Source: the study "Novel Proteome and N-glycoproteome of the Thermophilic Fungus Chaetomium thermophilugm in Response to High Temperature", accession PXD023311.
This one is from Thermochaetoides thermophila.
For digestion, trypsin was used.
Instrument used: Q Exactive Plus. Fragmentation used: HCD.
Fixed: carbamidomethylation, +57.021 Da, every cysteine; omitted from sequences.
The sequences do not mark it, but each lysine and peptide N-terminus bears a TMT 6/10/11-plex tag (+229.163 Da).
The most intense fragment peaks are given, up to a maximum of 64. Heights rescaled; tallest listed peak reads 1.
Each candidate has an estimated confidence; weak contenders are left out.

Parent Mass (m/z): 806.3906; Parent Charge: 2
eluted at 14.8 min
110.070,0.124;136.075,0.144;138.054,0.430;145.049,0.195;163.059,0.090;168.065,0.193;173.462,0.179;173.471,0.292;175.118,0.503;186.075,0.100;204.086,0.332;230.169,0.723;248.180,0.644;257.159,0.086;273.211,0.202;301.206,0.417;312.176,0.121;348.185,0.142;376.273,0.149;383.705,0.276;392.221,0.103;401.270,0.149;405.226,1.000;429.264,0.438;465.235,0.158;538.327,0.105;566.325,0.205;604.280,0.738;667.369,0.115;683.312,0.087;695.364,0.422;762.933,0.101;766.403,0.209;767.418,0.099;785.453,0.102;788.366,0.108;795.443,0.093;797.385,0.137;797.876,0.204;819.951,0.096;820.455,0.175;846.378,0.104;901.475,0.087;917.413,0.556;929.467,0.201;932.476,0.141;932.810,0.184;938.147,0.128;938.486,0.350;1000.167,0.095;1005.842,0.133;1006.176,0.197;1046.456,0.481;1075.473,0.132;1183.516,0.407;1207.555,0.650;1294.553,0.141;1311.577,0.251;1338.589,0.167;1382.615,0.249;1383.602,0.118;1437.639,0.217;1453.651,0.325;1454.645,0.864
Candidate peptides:
#1 AQHEAYYDMVR (0.99)
Monoisotopic mass: 1610.7714 Da; Precursor error: -3.0 ppm; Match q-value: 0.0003; Taxon: Chaetomium thermophilum; Precursor neutral mass: 1610.767 Da; Residues whose order the peaks leave open: Y7-D8
Peak identities:
110.070,0.124 <Imm-H>;136.075,0.144 <Imm-Y>;138.054,0.430 <unknown>;145.049,0.195 <unknown>;163.059,0.090 <unknown>;168.065,0.193 <unknown>;173.462,0.179 <unknown>;173.471,0.292 <unknown>;175.118,0.503 <y1>;186.075,0.100 <unknown>;204.086,0.332 <unknown>;230.169,0.723 <intact tag>;248.180,0.644 <unknown>;257.159,0.086 <y2-NH3>;273.211,0.202 <a1>;301.206,0.417 <b1>;312.176,0.121 <unknown>;348.185,0.142 <unknown>;376.273,0.149 <unknown>;383.705,0.276 <b5 2+>;392.221,0.103 <unknown>;401.270,0.149 <a2>;405.226,1.000 <y3>;429.264,0.438 <b2>;465.235,0.158 <b6 2+>;538.327,0.105 <a3>;566.325,0.205 <b3>;604.280,0.738 <b8 2+>;667.369,0.115 <a4>;683.312,0.087 <y5>;695.364,0.422 <b4>;762.933,0.101 <unknown>;766.403,0.209 <b5>;767.418,0.099 <unknown>;785.453,0.102 <unknown>;788.366,0.108 <unknown>;795.443,0.093 <unknown>;797.385,0.137 <precursor-H2O 2+>;797.876,0.204 <precursor-NH3 2+>;819.951,0.096 <unknown>;820.455,0.175 <unknown>;846.378,0.104 <y6>;901.475,0.087 <a6>;917.413,0.556 <y7>;929.467,0.201 <b6>;932.476,0.141 <unknown>;932.810,0.184 <unknown>;938.147,0.128 <unknown>;938.486,0.350 <unknown>;1000.167,0.095 <unknown>;1005.842,0.133 <unknown>;1006.176,0.197 <unknown>;1046.456,0.481 <y8>;1075.473,0.132 <unknown>;1183.516,0.407 <y9>;1207.555,0.650 <b8>;1294.553,0.141 <y10-NH3>;1311.577,0.251 <y10>;1338.589,0.167 <b9>;1382.615,0.249 <unknown>;1383.602,0.118 <unknown>;1437.639,0.217 <unknown>;1453.651,0.325 <unknown>;1454.645,0.864 <unknown>